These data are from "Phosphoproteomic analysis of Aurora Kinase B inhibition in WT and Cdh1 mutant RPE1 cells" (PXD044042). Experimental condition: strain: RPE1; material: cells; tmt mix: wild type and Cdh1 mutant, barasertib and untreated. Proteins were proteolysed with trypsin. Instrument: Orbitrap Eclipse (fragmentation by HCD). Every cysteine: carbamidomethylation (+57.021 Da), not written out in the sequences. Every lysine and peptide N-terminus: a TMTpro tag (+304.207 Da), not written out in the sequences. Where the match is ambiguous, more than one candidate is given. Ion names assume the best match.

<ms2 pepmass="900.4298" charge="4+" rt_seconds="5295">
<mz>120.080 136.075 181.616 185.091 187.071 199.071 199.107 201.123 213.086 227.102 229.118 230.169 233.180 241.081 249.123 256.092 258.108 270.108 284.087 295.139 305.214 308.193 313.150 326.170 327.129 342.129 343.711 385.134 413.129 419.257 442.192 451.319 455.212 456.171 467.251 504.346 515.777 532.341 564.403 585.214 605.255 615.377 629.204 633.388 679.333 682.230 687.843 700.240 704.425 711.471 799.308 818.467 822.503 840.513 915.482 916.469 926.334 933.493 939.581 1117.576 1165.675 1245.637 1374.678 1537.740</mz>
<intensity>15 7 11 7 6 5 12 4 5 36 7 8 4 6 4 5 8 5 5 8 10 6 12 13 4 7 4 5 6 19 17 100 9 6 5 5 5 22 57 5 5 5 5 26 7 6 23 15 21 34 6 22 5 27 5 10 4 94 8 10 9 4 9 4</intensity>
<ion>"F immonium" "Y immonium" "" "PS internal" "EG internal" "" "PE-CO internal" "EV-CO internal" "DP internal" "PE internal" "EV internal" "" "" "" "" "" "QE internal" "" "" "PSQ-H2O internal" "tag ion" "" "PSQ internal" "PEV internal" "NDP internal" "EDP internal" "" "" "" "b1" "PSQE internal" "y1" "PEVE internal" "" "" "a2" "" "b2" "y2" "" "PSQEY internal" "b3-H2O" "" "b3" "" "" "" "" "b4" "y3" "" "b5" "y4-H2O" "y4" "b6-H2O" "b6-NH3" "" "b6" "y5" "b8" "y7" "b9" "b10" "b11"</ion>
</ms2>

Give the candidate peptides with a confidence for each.
NLTANDPSQEYVAS(+79.97)EGEEDPEVEFLK [almost certain]

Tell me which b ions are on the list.
b1, b2, b3, b4, b5, b6, b8, b9, b10 and b11.

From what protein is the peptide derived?
Corepressor interacting with RBPJ 1 (CIR1, Q86X95), residues 189 to 214.

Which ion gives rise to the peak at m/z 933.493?
At m/z 933.493: b6, corresponding to the first 6 residues (NLTAND), charge 1+.